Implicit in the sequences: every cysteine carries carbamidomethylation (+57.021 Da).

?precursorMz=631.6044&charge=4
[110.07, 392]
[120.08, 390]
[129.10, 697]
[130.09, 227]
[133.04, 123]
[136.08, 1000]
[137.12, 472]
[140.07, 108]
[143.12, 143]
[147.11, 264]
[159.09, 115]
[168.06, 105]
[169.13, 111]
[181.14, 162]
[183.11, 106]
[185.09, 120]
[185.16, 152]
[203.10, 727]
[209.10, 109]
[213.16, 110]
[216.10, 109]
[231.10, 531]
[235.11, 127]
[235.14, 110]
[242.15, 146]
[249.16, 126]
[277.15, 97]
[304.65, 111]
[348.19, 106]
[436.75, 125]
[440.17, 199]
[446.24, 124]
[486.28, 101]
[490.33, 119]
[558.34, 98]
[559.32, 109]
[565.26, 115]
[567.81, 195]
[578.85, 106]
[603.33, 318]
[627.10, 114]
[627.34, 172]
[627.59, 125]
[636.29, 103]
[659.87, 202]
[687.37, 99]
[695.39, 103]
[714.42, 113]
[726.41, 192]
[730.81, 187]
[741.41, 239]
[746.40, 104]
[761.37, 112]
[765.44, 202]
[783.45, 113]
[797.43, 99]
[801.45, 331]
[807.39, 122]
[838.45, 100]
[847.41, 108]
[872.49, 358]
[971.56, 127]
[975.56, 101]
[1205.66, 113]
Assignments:
147.11	y1
490.33	y4
714.42	y6
872.49	y8
436.75	y8(2+)
971.56	y9
486.28	y9(2+)
567.81	y10(2+)
741.41	y13(2+)
975.56	y17(2+)
231.10	b2
801.45	b7
1205.66	b10
603.33	b10(2+)
659.87	b11(2+)
695.39	b12(2+)
129.10	y1-18
130.09	y1-17
203.10	a2
627.10	parent-18(4+)
627.34	parent-17(4+)
185.16	int(VI-28)
213.16	int(VI)
216.10	int(NT)
235.11	int(AY)
242.15	int(IQ)
249.16	int(YL-28)
277.15	int(YL)
348.19	int(YLA)
110.07	H immonium
136.08	Y immonium
627.59	parent-17(4+) 13C
Suggested sequence: TENTKKVIQYLAYVASSHKSKK (prob. 99%)
Precursor error: +1.1 ppm
Share of listed intensity explained: 63%
Bonds covered: 12 of 21
From protein: Myosin-9 (MYH9, P35579)
Residues: 181-202
Species: Homo sapiens
Residues whose order the peaks leave open: T1-E2, N3-K5, K6-V7, I8-Q9, A15-S16, S17-H18, K19-K21

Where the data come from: Source species: Homo sapiens. Primary human proximal tubular epithelial cells treated with hormones; lysates mixed with heavy SILAC spike-in standard, digested, fractionated (about 9 fractions per sample), analysed by LC-MS/MS on a Q Exactive. The sample: material: primary proximal tubular epithelial cells; method: SILAC spike-in (heavy reference), Q Exactive. Frag. method: HCD.